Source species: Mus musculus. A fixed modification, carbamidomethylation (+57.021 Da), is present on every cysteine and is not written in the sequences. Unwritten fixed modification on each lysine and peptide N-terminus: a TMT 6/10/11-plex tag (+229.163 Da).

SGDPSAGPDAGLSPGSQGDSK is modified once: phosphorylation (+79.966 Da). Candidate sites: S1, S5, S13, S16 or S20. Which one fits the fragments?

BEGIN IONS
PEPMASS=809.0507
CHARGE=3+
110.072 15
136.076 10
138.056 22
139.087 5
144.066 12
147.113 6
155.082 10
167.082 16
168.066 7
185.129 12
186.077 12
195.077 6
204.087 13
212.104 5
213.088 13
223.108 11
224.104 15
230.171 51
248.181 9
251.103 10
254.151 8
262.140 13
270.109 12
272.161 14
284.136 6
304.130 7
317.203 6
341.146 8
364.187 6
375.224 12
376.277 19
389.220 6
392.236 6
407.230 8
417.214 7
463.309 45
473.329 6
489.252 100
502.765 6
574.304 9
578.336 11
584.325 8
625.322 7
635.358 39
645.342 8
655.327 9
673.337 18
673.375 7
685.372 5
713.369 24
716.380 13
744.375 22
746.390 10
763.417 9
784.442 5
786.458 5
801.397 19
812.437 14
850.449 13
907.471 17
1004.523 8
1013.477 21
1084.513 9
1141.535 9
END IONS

The modification is on S13: SGDPSAGPDAGLS(ph)PGSQGDSK. S13 fits y6 at 850.449, y7 at 907.471 and y8 at 1004.523; the alternative, S16, fails to. The signal assigned to y2 at 463.309, y4 at 635.358 and y7 at 907.471 is compatible with S13 and not with S20. Fits S13, not S5: b5 at 673.337, b6 at 744.375 and b9 at 1013.477.

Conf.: secure
Ion assignments: int GP (155.082); int DP (213.088); intact tag (230.171); int GDP (270.109); b1 (317.203); int AGPD (341.146); y1 (376.277); y6-17^2 (417.214); y2 (463.309); b3 (489.252); y8^2 (502.765); y3 (578.336); y4 (635.358); a5 (645.342); b5-18 (655.327); b5 (673.337); a6 (716.380); b6 (744.375); y5-17 (746.390); y5 (763.417); b7 (801.397); y6 (850.449); y7 (907.471); y8 (1004.523); b9 (1013.477); b10 (1084.513); b11 (1141.535)